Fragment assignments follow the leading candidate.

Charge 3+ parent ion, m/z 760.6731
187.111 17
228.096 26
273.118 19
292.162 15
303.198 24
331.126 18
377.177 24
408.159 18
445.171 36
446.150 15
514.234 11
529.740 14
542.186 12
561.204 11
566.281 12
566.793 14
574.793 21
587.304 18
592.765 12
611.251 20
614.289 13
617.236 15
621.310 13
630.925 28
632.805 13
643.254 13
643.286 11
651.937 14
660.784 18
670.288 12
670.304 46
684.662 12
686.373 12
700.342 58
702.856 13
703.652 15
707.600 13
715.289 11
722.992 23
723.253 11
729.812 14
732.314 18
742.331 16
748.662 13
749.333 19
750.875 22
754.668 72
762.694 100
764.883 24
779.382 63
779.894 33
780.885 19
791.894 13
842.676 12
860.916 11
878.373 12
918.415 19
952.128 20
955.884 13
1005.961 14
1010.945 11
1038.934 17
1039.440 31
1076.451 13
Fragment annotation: y3 +VGK (303.198), y13^2 (574.793), y15^2 +HN (700.342), y16^2 +T (750.875), y17^2 +G (779.382), y18^2 +Y (860.916), y19^2 +D (918.415), y22^3 +TGD (703.652), b4 (273.118), b6 +GD (445.171), b8 +DY (723.253), b13^2 (617.236), b23^2 (1038.934), y2-17 (187.111), y13-17^2 (566.281), b7-18 (542.186), b15-17^2 (715.289), parent-18^3 (754.668), b23^2+i (1039.440)
Best candidate: GGGTGDDYGTHNTRGGGGMTGAVGK
Match probability: 0.90
Lower-ranked matches: nothing close
PTMs: none
Formula: C90H142N32O36S
Monoisotopic mass: 2278.9985 Da
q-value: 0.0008
Protein: Dehydrin DHN3 (DHN, A0A1S2Z0P8)
Taxon: Cicer arietinum
Observed mass: 2278.997 Da
Peptide ends: one end was not made by the enzyme
Residues whose order the peaks leave open: G5-D6, H11-N12, R14-A22, G24-K25

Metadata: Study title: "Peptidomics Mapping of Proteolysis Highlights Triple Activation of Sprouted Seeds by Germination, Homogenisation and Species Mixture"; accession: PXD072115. Measured on timsTOF Pro.